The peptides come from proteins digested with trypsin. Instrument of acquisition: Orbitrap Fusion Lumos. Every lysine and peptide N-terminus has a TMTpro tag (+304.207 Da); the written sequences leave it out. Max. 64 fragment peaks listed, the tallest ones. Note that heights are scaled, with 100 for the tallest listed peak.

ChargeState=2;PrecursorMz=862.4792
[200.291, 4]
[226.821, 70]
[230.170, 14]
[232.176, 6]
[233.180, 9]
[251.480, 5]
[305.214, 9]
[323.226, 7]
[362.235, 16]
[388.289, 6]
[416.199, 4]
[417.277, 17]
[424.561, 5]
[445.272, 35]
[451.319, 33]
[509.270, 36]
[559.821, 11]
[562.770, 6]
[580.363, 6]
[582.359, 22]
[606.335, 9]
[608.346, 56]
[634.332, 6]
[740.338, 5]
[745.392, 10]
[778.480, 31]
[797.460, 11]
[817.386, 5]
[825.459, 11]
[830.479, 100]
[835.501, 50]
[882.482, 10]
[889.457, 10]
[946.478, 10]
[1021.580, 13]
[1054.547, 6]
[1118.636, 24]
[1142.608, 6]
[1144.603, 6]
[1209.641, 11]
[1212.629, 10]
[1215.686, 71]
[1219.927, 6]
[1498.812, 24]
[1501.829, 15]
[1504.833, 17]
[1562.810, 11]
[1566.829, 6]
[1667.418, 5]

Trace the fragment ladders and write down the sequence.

Neutral precursor mass: 1722.944 Da, from m/z 862.4792 at charge 2+.

y fragments, read from the C-terminus, starting with one water and one proton (19.018):
y1 451.319: +432.301 = K(+304.21)
y2 582.359: +131.040 = M
y4 778.480: +196.121 = tentatively P + V, order unknown
y5 835.501: +57.021 = G
y6 1021.580: +186.079 = W
y7 1118.636: +97.056 = P
y8 1215.686: +97.050 = P
Going from the last y ion to the whole peptide (MH+): 508.27 = tentatively C + T, or G + M(+15.99), after taking off the terminal +304.21, order unknown

The b-ion series, read from the N-terminus, with a start of 1.007 (one proton):
b1 362.235: +361.228 = G with the terminal +304.21
b2 509.270: +147.035 = M(+15.99)
b 889.457: +380.187 = a gap of unknown composition
b 946.478: +57.021 = G

Combined: GM[Oxidation]PPWG(196.121 Da)MK. These steps give only the mass of each gap.

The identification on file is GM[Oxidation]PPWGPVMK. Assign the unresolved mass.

PV weighs 196.121, for the gap of 196.121.
Calculated mass 1722.945 Da; observed 1722.944 Da.

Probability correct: 0.99
Peak annotations:
mz,ion
305.214,cleaved tag
362.235,b1+
445.272,b2-CH4SO+
451.319,y1+
509.270,b2+
559.821,y7++
582.359,y2+
608.346,y8++
634.332,int(PPWGPV)
778.480,y4+
825.459,b5-CH4SO+
830.479,parent-CH4SO++
835.501,y5+
882.482,b6-CH4SO+
889.457,b5+
946.478,b6+
1021.580,y6+
1118.636,y7+
1209.641,b9-CH4SO+
1215.686,y8+